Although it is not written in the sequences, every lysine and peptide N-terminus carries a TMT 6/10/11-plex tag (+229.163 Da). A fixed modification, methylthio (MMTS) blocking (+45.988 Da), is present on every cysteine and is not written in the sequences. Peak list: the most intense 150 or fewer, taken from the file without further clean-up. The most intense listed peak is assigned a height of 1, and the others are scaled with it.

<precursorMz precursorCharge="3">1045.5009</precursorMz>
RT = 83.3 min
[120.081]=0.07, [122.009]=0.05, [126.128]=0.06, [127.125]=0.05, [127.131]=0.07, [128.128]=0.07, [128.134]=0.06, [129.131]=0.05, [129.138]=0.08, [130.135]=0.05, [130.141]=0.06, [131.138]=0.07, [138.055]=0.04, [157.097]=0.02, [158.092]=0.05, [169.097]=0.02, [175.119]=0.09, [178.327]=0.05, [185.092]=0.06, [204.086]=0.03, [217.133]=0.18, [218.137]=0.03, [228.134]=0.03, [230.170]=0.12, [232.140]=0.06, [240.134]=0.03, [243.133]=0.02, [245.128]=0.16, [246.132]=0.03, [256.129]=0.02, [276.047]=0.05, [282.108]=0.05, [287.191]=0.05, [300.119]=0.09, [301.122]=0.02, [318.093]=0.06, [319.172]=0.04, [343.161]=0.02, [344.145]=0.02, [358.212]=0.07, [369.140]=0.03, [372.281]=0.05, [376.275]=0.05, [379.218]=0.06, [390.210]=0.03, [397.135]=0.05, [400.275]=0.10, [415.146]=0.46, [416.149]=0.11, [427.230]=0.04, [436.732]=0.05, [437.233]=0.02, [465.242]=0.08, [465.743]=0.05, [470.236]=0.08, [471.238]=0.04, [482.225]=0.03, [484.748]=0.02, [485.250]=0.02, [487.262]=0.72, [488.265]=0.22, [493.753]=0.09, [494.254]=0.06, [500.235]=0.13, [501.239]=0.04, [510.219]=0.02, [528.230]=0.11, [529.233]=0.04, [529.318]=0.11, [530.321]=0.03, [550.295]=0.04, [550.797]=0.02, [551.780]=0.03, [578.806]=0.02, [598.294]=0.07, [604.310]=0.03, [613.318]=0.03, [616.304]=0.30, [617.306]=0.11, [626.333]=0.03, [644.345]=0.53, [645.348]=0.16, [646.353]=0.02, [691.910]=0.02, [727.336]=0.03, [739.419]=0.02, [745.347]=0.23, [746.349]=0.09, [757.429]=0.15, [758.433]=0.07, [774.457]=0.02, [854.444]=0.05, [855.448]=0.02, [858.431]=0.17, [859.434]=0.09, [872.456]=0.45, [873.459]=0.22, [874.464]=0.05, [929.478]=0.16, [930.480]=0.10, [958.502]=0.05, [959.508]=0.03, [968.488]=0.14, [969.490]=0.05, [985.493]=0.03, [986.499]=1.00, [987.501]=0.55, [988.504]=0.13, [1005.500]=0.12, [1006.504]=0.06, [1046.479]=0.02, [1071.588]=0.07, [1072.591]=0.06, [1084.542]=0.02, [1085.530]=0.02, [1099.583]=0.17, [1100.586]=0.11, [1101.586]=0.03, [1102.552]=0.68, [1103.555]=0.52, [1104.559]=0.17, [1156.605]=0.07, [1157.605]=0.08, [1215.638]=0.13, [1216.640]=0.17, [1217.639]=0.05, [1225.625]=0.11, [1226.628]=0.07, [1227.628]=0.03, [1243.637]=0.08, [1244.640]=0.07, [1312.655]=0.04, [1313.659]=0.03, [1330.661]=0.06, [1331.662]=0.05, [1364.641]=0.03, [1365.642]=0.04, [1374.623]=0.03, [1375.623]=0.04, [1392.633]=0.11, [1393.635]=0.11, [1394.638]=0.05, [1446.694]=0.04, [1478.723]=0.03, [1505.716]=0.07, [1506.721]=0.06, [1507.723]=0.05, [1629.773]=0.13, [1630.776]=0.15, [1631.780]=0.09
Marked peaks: y1 at 175.119, y2 at 232.140, y3 at 319.172, y4 at 390.210, y5 at 487.262, y6 at 616.304, y7 at 745.347, y8 at 858.431, y9 at 1005.500, y10 at 1102.552, y10^2 at 551.780, y11 at 1215.638, y12 at 1330.661, y15 at 1629.773, b1 at 287.191, b2 at 400.275, b3 at 529.318, b4 at 644.345, b5 at 757.429, b6 at 872.456, b7 at 929.478, b8 at 986.499, b9 at 1099.583, b10 at 1156.605, b11 at 1243.637, b12 at 1392.633, b13 at 1505.716, y1-NH3 at 158.092, y5-NH3 at 470.236, y6-H2O at 598.294, y7-H2O at 727.336, y10-H2O at 1084.542, y10-NH3 at 1085.530, y12-H2O at 1312.655, b4-H2O at 626.333, b5-H2O at 739.419, b6-H2O at 854.444, b8-H2O at 968.488, b11-H2O at 1225.625, b12-H2O at 1374.623, a2 at 372.281, a8 at 958.502, a9 at 1071.588, a12 at 1364.641, internal PS-CO at 157.097, internal PA at 169.097, internal PS at 185.092, internal PF-CO at 217.133, internal GGL at 228.134, internal LE at 243.133, internal PF at 245.128, internal PAS at 256.129, internal PSD-H2O at 282.108, internal PSD at 300.119, internal SDD at 318.093, internal LDGG at 343.161, internal DLD at 344.145, internal LPF at 358.212, internal PSDD at 415.146, internal PSDDL at 528.230, F immonium at 120.081, tag ion at 230.170, reporter at 126.128, reporter at 127.125, reporter at 127.131, reporter at 128.128, reporter at 128.134, reporter at 129.131, reporter at 129.138, reporter at 130.135, reporter at 130.141, reporter at 131.138, internal PF-CO+i at 218.137, internal PF+i at 246.132, internal PSD+i at 301.122, internal PSDD+i at 416.149, y5-NH3+i at 471.238, y5+i at 488.265, internal PSDDL+i at 529.233, b3+i at 530.321, y6+i at 617.306, b4+i at 645.348, b4+2i at 646.353, y7+i at 746.349, b5+i at 758.433, b6-H2O+i at 855.448, y8+i at 859.434, b6+i at 873.459, b6+2i at 874.464, b7+i at 930.480, a8+i at 959.508, b8-H2O+i at 969.490, b8+i at 987.501, b8+2i at 988.504, y9+i at 1006.504, a9+i at 1072.591, b9+i at 1100.586, b9+2i at 1101.586, y10+i at 1103.555, y10+2i at 1104.559, b10+i at 1157.605, y11+i at 1216.640, y11+2i at 1217.639, b11-H2O+i at 1226.628, b11-H2O+2i at 1227.628, b11+i at 1244.640, y12-H2O+i at 1313.659, y12+i at 1331.662, a12+i at 1365.642, b12-H2O+i at 1375.623, b12+i at 1393.635, b12+2i at 1394.638, b13+i at 1506.721, b13+2i at 1507.723, y15+i at 1630.776, y15+2i at 1631.780
Candidates, best first:
1. GLEDLDGGLGSCLPSDDLPFLEEPASGR 99%
Share of listed intensity explained: 90%; Bonds covered: 25 of 27; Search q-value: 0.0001; Neutral mass: 3133.481 Da

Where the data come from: Origin (species): Mus musculus. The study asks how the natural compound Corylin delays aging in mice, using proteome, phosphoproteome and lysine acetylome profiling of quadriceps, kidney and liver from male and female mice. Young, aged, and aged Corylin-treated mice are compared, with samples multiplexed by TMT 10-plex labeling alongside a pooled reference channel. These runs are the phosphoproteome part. Sample conditions: strain: C57BL/6J; material: quadriceps muscle; extract: TiO2 phosphopeptide enrichment (acetyl-lysine flow-through); sex: male; mixed groups: young, aged, aged + Corylin, pooled reference. Digested with trypsin. Instrument used: Orbitrap Fusion Lumos.